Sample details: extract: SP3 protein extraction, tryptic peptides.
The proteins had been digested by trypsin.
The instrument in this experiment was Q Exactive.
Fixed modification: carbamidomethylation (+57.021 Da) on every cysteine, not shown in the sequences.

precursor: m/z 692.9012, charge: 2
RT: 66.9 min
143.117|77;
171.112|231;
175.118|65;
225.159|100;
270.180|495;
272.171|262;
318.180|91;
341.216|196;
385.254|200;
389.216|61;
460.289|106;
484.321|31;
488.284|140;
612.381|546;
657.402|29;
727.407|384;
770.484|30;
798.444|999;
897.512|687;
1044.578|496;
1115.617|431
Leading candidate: GLVAFVADGAVLPR
Conf.: very strong, 99%
Other candidates: none
PTMs: none
Elemental formula: C64H105N17O17
Share of listed intensity explained: 97%
Bond coverage: 11 of 13
Measured neutral mass: 1383.788 Da
Specificity: one end was not made by the enzyme
Order not shown by the fragments: G1-L2, G9-A10
Assignments: a2 at 143.117; b2 at 171.112; y1 at 175.118; b3 at 270.180; y2 at 272.171; int(VAF) at 318.180; b4 at 341.216; y3 at 385.254; int(AFVA) at 389.216; a5 at 460.289; y4 at 484.321; b5 at 488.284; y6 at 612.381; y7 at 727.407; y8 at 798.444; y9 at 897.512; y10 at 1044.578; y11 at 1115.617